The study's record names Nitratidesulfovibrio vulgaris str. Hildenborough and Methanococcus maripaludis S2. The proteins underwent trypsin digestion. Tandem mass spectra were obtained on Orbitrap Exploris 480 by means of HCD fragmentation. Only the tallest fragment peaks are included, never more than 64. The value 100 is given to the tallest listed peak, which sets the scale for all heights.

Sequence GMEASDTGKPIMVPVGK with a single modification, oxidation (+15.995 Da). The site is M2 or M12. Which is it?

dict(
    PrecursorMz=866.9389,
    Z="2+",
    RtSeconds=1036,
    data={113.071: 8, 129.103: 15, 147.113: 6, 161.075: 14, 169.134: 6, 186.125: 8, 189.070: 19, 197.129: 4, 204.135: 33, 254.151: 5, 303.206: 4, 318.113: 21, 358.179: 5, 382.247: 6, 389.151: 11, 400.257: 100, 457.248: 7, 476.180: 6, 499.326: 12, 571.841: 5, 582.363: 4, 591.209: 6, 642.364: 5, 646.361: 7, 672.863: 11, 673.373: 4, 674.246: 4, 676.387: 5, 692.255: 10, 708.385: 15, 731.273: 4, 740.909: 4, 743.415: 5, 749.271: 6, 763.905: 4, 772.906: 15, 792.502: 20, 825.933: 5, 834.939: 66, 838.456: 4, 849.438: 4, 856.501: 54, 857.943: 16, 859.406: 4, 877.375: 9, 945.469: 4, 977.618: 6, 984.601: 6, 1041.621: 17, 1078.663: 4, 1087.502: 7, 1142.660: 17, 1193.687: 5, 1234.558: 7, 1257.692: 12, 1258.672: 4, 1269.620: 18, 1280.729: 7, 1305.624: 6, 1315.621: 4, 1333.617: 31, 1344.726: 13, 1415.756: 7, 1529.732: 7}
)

Assigned site M12: GMEASDTGKPIM(+15.99)VPVGK. Placement on M12 fits b2 at 189.070, b3 at 318.113 and y8 at 856.501; placement on M2 does not.

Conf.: 99%
Peaks accounted for: 147.113 = y1 +K | 204.135 = y2 +G | 303.206 = y3 +V | 400.257 = y4 +P | 499.326 = y5 +V | 646.361 = y6 +M(+15.99) | 856.501 = y8 +PI | 984.601 = y9 +K | 1041.621 = y10 +G | 1142.660 = y11 +T | 571.841 = y11^2+ | 1257.692 = y12 +D | 1344.726 = y13 +S | 672.863 = y13^2+ | 1415.756 = y14 +A | 708.385 = y14^2+ | 772.906 = y15^2+ +E | 189.070 = b2 +GM | 318.113 = b3 +E | 389.151 = b4 +A | 476.180 = b5 +S | 591.209 = b6 +D | 692.255 = b7 +T | 877.375 = b9 +GK | 1087.502 = b11 +PI | 1234.558 = b12 +M(+15.99) | 1333.617 = b13 +V | 1529.732 = b15 +PV | 129.103 = y1-H2O | 186.125 = y2-H2O | 382.247 = y4-H2O | 582.363 = y6-CH4SO | 792.502 = y8-CH4SO | 977.618 = y10-CH4SO | 1078.663 = y11-CH4SO | 1193.687 = y12-CH4SO | 1280.729 = y13-CH4SO | 676.387 = y14-CH4SO^2+ | 740.909 = y15-CH4SO^2+ | 763.905 = y15-H2O^2+ | 674.246 = b7-H2O | 731.273 = b8-H2O | 1269.620 = b13-CH4SO | 1315.621 = b13-H2O | 161.075 = a2 | 1305.624 = a13 | 834.939 = precursor-CH4SO^2+ | 169.134 = internal VP-CO | 197.129 = internal VP | 254.151 = internal PVG | 358.179 = internal PIM(+15.99) | 457.248 = internal PIM(+15.99)V